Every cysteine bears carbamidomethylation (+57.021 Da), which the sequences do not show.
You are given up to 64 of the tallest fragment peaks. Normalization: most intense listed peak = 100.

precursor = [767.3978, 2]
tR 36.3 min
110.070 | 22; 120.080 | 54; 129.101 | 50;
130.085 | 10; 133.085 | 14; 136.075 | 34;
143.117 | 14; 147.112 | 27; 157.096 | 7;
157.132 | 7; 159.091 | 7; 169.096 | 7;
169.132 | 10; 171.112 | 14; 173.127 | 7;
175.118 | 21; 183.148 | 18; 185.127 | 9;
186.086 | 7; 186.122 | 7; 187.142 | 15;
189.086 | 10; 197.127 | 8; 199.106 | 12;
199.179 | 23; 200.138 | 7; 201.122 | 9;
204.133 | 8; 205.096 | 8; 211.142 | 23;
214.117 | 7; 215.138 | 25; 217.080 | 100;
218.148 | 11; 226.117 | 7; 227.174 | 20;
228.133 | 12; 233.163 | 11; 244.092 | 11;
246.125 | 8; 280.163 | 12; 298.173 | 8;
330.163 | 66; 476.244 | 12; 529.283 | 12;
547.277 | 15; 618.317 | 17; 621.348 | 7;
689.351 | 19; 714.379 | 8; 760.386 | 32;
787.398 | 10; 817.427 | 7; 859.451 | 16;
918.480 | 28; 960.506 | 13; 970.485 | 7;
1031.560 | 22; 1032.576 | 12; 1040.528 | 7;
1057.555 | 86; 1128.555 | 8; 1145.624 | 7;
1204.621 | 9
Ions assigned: immonium F at 120.080; y1-H2O+ at 129.101; y1-NH3+ at 130.085; internal VA-CO at 143.117; y1+ at 147.112; internal VA at 171.112; internal TV-CO at 173.127; internal NA at 186.086; y2-H2O+ at 186.122; a2+ at 189.086; internal PT at 199.106; internal TV at 201.122; y2+ at 204.133; internal AAA at 214.117; b2+ at 217.080; internal PTV-H2O at 280.163; internal PTV at 298.173; b3+ at 330.163; y5+ at 476.244; y12++ at 529.283; y6+ at 547.277; y7+ at 618.317; y8+ at 689.351; y9+ at 760.386; y10+ at 859.451; y11+ at 960.506; b11-H2O+ at 1040.528; y12+ at 1057.555; y13+ at 1204.621
Peptide: SELFPTVAAAASNAGK
Confidence in the match: 0.99
Other contenders: n/a
Modifications: none
Chemical formula: C67H108N18O23
Monoisotopic mass: 1532.7835 Da
Error: -1.6 ppm
Bond coverage: 12 of 15
Precursor neutral mass: 1532.781 Da

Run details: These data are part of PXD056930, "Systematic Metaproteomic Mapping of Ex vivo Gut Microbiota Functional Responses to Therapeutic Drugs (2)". The study tests how 312 therapeutic compounds affect the metaproteomes of six ex vivo cultured human gut microbiota, looking at functional redundancy and antimicrobial resistance proteins. This deposit holds two label-free runs from the drug-screen plates. The sample: organism: human gut metagenome; material: feces (ex vivo cultured gut microbiota). Protease: trypsin. The fragmentation method was HCD, and the measurements were made on Orbitrap Exploris 480.